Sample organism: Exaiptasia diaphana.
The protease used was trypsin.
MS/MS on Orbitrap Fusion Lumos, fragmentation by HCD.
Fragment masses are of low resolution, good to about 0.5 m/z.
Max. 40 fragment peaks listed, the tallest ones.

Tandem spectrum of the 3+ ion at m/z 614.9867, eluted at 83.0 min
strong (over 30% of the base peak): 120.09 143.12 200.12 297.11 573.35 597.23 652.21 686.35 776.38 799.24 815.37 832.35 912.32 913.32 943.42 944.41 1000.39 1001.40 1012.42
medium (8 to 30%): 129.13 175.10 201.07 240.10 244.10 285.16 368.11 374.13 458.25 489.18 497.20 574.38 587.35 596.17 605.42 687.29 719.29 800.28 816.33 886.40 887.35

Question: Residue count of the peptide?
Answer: It has 16 residues.

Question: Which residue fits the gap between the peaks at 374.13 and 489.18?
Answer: Delta = 115.05; match: aspartate (D) (residue mass 115.03).

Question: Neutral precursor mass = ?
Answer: With 1.00728 as the proton mass, (m/z − 1.00728) × 3 = 1841.938 Da.

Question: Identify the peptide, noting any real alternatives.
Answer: TVGM[Oxidation]LSNIVLFYDQAR
Est. probability: 0.99

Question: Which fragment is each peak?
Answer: 799.24 (y(6) or b(14)(2+)), 912.32 (y(7)), 120.09 (imm. F), 913.32 (y(7) 13C), 652.21 (y(5)), 832.35 (b(8)), 240.10 (b(3)-H2O), 587.35 (b(11)-H2O(2+) or b(6)-H2O), 175.10 (y(1)), 497.20 (y(8)-H2O(2+)), 489.18 (y(4)), 719.29 (b(7)), 374.13 (y(3)), 596.17 (b(11)(2+))

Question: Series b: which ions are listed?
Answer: b7, b8 and b11.

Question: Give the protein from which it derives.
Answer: H(+)-transporting two-sector ATPase (A0A913Y134), residues 541 to 556.